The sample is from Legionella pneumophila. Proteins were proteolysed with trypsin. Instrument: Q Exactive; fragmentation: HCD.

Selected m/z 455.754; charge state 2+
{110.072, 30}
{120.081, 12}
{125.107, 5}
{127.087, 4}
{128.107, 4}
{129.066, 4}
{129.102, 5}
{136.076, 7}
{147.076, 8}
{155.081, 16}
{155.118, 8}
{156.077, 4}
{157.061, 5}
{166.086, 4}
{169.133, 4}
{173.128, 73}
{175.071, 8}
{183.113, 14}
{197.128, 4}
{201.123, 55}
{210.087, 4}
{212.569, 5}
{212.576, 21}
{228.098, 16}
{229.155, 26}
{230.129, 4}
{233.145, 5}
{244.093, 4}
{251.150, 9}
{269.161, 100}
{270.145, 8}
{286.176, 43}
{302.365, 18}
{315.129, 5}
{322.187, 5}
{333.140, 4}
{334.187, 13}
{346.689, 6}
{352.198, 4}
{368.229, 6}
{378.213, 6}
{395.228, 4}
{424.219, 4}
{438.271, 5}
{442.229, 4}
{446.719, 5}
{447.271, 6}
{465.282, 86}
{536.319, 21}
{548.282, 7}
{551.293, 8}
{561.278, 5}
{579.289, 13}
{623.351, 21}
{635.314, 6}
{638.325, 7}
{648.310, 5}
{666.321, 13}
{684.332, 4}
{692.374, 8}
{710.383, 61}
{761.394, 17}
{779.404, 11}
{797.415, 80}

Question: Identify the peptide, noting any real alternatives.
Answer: ISSSAPVHL
Assignment confidence: very strong, 99%
Close rivals: none close

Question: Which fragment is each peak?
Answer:
269.161 y2
368.229 y3
465.282 y4
233.145 y4++
536.319 y5
623.351 y6
710.383 y7
797.415 y8
201.123 b2
779.404 b8
251.150 y2-H2O
447.271 y4-H2O
692.374 y7-H2O
346.689 y7-H2O++
183.113 b2-H2O
270.145 b3-H2O
761.394 b8-H2O
173.128 a2
147.076 internal SS-CO
157.061 internal SS-H2O
169.133 internal PV-CO
175.071 internal SS
197.128 internal PV
333.140 internal SSSA
334.187 internal PVH
110.072 immonium H

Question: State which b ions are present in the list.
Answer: b2 and b8.

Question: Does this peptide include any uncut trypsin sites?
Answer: Missed cleavages: none.

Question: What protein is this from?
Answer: Efflux transporter outer membrane subunit (JBJ86_09055, A0AAP3MDK1), residues 43 to 51; it is shared, with other genes numbering 1.